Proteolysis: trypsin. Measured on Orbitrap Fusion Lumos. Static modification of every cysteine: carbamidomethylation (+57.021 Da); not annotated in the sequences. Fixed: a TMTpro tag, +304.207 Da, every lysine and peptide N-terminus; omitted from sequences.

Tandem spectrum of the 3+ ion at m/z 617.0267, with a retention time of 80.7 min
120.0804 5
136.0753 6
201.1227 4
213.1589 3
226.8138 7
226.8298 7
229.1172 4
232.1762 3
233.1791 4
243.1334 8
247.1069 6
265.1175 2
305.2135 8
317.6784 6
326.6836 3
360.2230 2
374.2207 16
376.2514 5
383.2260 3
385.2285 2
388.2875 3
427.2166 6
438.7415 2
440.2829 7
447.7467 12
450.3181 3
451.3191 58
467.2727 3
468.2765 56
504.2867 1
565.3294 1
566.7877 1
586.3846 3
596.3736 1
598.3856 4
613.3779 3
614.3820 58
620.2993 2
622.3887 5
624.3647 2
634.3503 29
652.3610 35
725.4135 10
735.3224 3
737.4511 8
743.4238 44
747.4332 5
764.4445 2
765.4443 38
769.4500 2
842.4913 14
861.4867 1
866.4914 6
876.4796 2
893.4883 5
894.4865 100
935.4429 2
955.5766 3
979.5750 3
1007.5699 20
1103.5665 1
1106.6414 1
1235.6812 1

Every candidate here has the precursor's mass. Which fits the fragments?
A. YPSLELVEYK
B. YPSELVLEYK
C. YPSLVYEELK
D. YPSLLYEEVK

(A)
Totals of matched b and y ions: 13 for A, 10 for B, 5 for C and 5 for D.

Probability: 99%
Peak annotations: {"136.0753": "imm(Y)", "201.1227": "internal SL", "213.1589": "internal LV", "229.1172": "internal VE", "243.1334": "internal LE", "305.2135": "tag ion", "427.2166": "internal PSLE", "440.2829": "a1", "451.3191": "y1", "468.2765": "b1", "565.3294": "b2", "596.3736": "y2-H2O", "614.3820": "y2", "624.3647": "a3", "634.3503": "b3-H2O", "652.3610": "b3", "725.4135": "y3-H2O", "737.4511": "a4", "743.4238": "y3", "747.4332": "b4-H2O", "765.4443": "b4", "842.4913": "y4", "866.4914": "a5", "876.4796": "b5-H2O", "894.4865": "b5", "955.5766": "y5", "979.5750": "a6", "1007.5699": "b6", "1106.6414": "b7", "1235.6812": "b8"}